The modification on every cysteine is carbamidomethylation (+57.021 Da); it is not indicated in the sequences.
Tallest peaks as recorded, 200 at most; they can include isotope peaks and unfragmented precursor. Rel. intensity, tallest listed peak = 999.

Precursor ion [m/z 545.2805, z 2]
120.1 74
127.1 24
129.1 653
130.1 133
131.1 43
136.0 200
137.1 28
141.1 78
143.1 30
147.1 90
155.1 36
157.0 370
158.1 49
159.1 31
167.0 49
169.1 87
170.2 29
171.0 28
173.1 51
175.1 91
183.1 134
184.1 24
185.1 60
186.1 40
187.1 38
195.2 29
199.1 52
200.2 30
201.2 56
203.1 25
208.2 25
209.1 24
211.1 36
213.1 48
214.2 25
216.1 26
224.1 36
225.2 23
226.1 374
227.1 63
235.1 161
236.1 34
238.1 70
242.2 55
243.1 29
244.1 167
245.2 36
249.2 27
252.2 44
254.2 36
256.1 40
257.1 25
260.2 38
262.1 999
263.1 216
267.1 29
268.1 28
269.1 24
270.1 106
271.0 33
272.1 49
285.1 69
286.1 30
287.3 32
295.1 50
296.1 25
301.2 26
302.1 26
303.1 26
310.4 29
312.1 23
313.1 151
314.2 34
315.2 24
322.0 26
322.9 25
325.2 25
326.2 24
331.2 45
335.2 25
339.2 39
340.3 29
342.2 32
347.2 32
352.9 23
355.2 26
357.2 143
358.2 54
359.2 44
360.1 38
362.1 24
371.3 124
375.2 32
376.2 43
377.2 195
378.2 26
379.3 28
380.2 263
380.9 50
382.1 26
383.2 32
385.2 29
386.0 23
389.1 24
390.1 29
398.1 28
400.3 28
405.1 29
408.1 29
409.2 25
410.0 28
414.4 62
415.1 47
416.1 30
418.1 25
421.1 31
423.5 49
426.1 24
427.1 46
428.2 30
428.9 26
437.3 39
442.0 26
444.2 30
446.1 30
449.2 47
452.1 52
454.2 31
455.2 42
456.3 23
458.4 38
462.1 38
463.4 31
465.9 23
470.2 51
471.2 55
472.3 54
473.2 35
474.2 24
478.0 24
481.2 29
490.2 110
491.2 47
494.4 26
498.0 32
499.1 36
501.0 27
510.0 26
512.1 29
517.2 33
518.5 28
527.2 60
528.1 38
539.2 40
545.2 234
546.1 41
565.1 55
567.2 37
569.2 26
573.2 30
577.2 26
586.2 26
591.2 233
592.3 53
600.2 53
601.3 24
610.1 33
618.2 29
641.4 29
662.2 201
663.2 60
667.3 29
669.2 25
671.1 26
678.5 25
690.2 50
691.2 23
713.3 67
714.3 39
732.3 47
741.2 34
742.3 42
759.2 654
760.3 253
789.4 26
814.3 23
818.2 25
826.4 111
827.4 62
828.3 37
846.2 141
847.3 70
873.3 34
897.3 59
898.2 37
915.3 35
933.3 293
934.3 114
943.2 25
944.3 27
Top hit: KDIINEN(+0.98)SR
How sure: high
Next best: KDIIN(+0.98)ENSR, very low
Too few site-determining ions to place the modification firmly.
Mods: deamidation on N7
Explained intensity: 18%
Residues whose order the peaks leave open: K1-D2, I4-E6
Peak assignments (top candidate): 157.0 y1-18; 175.1 y1; 226.1 b2-18; 244.1 b2; 262.1 y2; 339.2 b3-18; 357.2 b3; 377.2 y3; 378.2 y3 13C

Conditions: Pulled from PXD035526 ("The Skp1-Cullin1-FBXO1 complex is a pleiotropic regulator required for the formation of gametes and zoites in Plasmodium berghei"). Source organism: Plasmodium berghei anka. Formaldehyde-fixed parasites lysed in RIPA, anti-HA magnetic bead immunoprecipitation, on-bead urea reduction/alkylation and trypsin digestion, C18 desalting; nanoLC-ESI-MS/MS DDA on Q Exactive Plus or Orbitrap Fusion Lumos, 90 min C18 gradient. The sample: strain: ANKA; extract: anti-HA co-immunoprecipitation. Fragment masses are of low resolution, good to about 0.5 m/z.